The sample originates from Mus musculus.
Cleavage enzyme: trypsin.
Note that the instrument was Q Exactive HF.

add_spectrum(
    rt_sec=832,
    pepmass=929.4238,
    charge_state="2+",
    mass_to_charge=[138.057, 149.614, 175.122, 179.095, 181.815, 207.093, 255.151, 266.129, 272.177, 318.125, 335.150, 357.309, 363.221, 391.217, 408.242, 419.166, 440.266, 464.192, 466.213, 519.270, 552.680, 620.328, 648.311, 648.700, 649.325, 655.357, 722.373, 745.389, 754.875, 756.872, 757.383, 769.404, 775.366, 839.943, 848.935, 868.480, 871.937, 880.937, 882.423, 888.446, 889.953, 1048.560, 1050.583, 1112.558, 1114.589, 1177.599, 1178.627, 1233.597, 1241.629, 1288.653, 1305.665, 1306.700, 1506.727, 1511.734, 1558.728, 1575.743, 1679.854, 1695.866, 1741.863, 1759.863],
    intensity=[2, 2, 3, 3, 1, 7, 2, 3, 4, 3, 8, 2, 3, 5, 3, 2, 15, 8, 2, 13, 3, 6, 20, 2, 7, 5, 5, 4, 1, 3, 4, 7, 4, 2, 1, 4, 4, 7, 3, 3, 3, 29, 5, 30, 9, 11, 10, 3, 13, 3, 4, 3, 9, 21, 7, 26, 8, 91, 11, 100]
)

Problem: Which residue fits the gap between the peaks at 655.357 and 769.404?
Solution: The step is 114.047; asparagine (N) has residue mass 114.043 and matches it.

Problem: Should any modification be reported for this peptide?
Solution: Yes. Reportable: phosphorylation on S3 and oxidation on M8.

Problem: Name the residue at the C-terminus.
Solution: Arginine (R).

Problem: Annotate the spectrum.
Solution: 175.122 -> y1; 272.177 -> y2; 440.266 -> y4; 655.357 -> y6; 769.404 -> y7; 868.480 -> y8; 1112.558 -> y10; 1241.629 -> y11; 1506.727 -> y13; 255.151 -> y2-NH3; 1048.560 -> y10-CH4SO; 1305.665 -> y12-CH4SO; 1575.743 -> y14-H3PO4; 391.217 -> b4-H3PO4; 519.270 -> b5-H3PO4; 648.311 -> b6-H3PO4

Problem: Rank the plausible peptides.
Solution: ALS[Phospho]HQEPM[Oxidation]VNSQPAPR
Certainty: confident
Competing matches: nothing close

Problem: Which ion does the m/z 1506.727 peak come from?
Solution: m/z 1506.727 is identified as y13, representing the last 13 residues (HQEPMVNSQPAPR), charge 1+.